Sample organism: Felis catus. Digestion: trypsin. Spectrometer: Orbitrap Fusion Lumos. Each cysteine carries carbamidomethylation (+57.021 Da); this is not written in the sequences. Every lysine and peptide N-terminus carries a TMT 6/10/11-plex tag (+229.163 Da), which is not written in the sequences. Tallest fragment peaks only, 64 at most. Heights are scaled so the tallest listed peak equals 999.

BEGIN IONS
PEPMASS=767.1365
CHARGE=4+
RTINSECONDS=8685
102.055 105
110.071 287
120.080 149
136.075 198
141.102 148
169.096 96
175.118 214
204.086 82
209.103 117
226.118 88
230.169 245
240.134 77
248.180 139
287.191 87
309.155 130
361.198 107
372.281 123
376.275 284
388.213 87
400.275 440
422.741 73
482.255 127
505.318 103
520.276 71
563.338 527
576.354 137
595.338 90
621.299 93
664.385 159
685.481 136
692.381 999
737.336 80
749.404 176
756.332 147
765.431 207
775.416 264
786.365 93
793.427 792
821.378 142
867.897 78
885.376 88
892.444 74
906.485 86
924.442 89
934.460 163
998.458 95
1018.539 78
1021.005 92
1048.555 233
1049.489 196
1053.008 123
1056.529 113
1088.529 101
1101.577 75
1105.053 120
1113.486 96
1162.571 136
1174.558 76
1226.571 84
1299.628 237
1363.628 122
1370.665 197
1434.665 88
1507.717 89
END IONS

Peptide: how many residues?
Peptide length = 25 residues.

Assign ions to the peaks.
175.118 is y1; 756.332 is y6; 885.376 is y7; 998.458 is y8; 1113.486 is y9; 1226.571 is y10; 1363.628 is y11; 1434.665 is y12; 786.365 is y13^2; 867.897 is y14^2; 924.442 is y15^2; 1053.008 is y18^2; 1088.529 is y19^2; 287.191 is b1; 400.275 is b2; 563.338 is b3; 692.381 is b4; 793.427 is b5; 1018.539 is b8; 621.299 is y5-CH4SO; 821.378 is y7-CH4SO; 934.460 is y8-CH4SO; 1049.489 is y9-CH4SO; 1162.571 is y10-CH4SO; 1299.628 is y11-CH4SO; 1370.665 is y12-CH4SO; 1507.717 is y13-CH4SO; 892.444 is y15-CH4SO^2; 1021.005 is y18-CH4SO^2; 1056.529 is y19-CH4SO^2; 775.416 is b5-H2O; 1101.577 is b9-H2O; 372.281 is a2; 664.385 is a4; 765.431 is a5; 141.102 is int(PA-CO); 169.096 is int(PA); 209.103 is int(HA); 226.118 is int(PAG); 102.055 is imm. E; 110.071 is imm. H; 120.080 is imm. F; 136.075 is imm. Y; 230.169 is tag ion

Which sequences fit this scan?
GIYETPAGTVLYHAHLDIEAFTM(ox)DR [99%]

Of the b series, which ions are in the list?
b1, b2, b3, b4, b5 and b8.